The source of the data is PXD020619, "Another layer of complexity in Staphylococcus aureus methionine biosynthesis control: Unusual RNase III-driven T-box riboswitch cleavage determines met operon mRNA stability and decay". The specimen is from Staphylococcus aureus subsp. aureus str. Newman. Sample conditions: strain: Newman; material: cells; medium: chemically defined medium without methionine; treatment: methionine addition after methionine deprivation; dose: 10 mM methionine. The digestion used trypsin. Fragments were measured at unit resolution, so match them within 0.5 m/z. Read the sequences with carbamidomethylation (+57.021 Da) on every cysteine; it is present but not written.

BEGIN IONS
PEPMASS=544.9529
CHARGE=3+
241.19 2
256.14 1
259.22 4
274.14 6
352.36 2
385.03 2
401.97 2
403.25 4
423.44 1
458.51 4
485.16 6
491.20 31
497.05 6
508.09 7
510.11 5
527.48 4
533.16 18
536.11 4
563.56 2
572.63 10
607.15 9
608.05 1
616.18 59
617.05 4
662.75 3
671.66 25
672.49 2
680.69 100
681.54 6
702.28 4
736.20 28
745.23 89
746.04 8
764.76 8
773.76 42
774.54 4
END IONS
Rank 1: SGEESEVLVADKNKK
Confidence: 99%
Formula: C68H117N19O27
Precursor mass error: +0.1 ppm
Share of listed intensity explained: 75%
Bond coverage: 8 of 14
Residues the ladder does not order: L8-D11, K12-K15
Explained peaks: 259.22 = y4++; 274.14 = b3; 403.25 = b4; 458.51 = y8++; 508.09 = y9++; 572.63 = y10++; 607.15 = y11-H2O++; 616.18 = y11++; 671.66 = y12-H2O++ or b13-NH3++; 680.69 = y12++; 736.20 = y13-H2O++ or y13-NH3++; 745.23 = y13++; 773.76 = y14++